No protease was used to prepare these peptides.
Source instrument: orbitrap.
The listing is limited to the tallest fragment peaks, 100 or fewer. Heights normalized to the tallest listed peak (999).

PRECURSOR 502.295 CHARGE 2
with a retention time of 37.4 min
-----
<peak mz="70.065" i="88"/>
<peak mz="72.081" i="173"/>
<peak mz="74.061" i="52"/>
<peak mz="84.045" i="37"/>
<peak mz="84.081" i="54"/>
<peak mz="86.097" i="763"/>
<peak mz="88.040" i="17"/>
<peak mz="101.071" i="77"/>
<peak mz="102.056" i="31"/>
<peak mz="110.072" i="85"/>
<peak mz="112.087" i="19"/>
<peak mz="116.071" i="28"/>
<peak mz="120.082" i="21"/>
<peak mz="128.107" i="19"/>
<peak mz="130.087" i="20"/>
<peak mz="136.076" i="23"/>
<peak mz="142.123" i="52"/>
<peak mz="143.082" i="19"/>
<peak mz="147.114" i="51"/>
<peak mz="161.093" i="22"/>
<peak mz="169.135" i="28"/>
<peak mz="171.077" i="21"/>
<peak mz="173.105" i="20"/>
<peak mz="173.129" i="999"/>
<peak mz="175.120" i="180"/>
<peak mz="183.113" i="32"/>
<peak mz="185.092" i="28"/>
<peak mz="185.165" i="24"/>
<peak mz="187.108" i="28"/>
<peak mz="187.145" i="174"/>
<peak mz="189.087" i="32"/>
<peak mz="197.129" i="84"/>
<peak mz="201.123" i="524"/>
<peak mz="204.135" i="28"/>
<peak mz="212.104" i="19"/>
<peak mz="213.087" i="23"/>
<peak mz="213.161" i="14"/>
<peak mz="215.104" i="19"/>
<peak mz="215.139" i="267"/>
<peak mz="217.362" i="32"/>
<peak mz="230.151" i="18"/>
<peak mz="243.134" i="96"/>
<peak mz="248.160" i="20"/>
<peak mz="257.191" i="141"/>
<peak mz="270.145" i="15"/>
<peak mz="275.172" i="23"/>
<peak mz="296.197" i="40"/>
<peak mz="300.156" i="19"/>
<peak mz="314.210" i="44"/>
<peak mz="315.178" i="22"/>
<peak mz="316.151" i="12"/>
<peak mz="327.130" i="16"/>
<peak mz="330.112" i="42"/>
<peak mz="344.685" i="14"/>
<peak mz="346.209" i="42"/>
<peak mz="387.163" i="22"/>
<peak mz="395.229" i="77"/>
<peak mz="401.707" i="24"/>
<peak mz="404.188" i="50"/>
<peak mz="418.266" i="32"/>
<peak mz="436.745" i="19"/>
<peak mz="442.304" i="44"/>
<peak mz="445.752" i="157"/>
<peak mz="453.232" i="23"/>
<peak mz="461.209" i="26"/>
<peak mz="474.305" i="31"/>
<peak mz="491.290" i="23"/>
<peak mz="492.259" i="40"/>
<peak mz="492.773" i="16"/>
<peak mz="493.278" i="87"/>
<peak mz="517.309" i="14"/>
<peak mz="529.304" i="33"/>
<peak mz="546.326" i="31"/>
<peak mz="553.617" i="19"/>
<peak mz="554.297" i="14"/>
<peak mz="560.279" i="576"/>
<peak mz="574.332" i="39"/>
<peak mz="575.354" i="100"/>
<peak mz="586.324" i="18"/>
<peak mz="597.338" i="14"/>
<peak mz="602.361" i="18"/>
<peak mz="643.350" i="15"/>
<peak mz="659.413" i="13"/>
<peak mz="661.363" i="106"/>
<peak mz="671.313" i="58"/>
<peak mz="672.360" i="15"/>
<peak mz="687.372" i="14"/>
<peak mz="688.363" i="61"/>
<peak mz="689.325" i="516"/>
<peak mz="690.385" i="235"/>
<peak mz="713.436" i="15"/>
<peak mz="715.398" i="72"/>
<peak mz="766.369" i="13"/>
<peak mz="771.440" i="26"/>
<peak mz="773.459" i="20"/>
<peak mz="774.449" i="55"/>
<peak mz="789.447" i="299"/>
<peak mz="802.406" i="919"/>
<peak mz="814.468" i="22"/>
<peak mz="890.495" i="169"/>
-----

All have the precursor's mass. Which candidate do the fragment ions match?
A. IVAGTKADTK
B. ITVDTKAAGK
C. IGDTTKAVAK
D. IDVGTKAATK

The answer is ITVDTKAAGK, option B. Matched b and y fragment ions: 5 for A, 13 for B, 4 for C and 4 for D.

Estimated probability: 99%
Fragment annotation:
72.08  imm V
74.06  imm T
84.08  imm K-NH3
86.10  imm L/I
88.04  imm D
130.09  y1-NH3
147.11  y1
187.11  y2-NH3
187.15  a2
197.13  b2-H2O
204.14  y2
215.14  b2
275.17  y3
296.20  b3-H2O
314.21  b3
316.15  int. TVD
346.21  y4
395.23  y8++
436.75  y9-H2O++
445.75  y9++
474.31  y5
575.35  y6
672.36  y7-H2O
690.39  y7
771.44  y8-H2O
789.45  y8
890.50  y9